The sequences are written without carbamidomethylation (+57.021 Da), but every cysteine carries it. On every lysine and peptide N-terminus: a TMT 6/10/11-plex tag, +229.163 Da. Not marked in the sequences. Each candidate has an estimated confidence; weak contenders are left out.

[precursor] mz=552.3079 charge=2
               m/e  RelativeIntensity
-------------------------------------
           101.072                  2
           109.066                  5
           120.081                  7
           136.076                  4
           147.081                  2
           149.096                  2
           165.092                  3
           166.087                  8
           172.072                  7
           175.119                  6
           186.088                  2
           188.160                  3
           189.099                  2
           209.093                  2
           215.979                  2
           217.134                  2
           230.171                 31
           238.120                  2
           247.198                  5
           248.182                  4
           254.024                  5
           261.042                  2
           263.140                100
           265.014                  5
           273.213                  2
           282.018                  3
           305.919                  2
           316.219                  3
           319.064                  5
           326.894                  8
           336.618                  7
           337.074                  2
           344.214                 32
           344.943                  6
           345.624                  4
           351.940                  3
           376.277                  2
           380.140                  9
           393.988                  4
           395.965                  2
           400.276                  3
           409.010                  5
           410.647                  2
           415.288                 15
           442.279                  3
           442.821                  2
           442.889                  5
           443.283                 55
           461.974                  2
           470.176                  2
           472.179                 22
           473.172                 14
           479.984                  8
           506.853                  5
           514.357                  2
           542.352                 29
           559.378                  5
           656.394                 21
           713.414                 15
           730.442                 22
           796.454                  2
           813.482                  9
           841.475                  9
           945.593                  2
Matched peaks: 166.087 (y1) | 263.140 (y2) | 344.214 (b1) | 443.283 (b2) | 542.352 (b3) | 656.394 (b4) | 713.414 (b5) | 841.475 (b6) | 316.219 (a1) | 415.288 (a2) | 514.357 (a3) | 813.482 (a6) | 172.072 (internal-NG) | 186.088 (internal-GQ) | 101.072 (imm(Q)) | 120.081 (imm(F)) | 230.171 (intact tag)
Candidate sequences:
1) NVVNGQPF, 99%
Modified residues: only the fixed ones; Chemical formula: C47[13C]4H79N12[15N]O14; Precursor error: +3.5 ppm; Explained intensity: 61%; Bond coverage: 7 of 7

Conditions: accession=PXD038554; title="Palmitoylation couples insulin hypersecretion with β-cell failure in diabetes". Organism: Mus musculus. The study asks how the depalmitoylation enzyme APT1 (Lypla1) shapes insulin secretion and β-cell failure in diabetes. Palmitoylated proteins were enriched by acyl-resin assisted capture from pancreatic islets of APT1 global knockout mice and profiled by TMT-labelled proteomics to find APT1 substrates, leading to Scamp1. Digestion was done with trypsin. The data come from Q Exactive HF.